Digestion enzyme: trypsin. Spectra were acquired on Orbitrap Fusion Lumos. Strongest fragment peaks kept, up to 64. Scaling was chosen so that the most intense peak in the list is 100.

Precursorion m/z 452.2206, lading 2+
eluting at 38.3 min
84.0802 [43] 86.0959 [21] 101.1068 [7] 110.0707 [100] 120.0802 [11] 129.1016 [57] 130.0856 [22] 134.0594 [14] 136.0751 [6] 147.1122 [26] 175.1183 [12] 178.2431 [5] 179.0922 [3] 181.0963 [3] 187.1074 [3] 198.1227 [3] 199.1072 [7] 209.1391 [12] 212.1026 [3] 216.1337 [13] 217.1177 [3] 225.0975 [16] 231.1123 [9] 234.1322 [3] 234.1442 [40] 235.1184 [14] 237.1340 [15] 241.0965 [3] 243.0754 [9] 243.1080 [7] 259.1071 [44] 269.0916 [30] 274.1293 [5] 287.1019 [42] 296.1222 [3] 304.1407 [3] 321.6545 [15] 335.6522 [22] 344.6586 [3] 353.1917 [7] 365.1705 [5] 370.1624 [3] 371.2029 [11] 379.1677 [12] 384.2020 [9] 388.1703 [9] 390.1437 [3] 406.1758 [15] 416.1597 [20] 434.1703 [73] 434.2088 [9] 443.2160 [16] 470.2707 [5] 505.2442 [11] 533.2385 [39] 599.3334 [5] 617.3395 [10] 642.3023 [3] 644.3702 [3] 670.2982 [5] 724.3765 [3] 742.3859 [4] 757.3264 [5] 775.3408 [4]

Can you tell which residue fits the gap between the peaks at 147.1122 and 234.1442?
They sit 87.0320 apart, and that matches serine (S) (residue mass 87.0320).

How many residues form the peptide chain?
It has 7 residues.

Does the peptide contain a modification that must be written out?
Yes, this peptide carries oxidation on M3.

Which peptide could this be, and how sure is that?
#1 KEM[+15.9949]QHSK: high

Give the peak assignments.
Imm-H 110.0707, y1-18 129.1016, Imm-K-17 84.0802, y2 234.1442, b4 533.2385, y1 147.1122, y1-17 130.0856, b5^2 335.6522, precursor-18^2 443.2160, y2-18 216.1337, b6^2 379.1677, a4 505.2442, y3 371.2029, y6^2 388.1703, a1 101.1068, y3-18 353.1917, b5 670.2982, b6 757.3264, y6 775.3408, y2-17 217.1177, a5 642.3023, b6-18^2 370.1624

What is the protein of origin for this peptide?
PD-(D/E)XK nuclease superfamily protein (PI172_2452, A0AAD1BKZ7), residues 38 to 44.

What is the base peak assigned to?
m/z: 110.0707 | Ion: Imm-H | Description: the immonium ion of histidine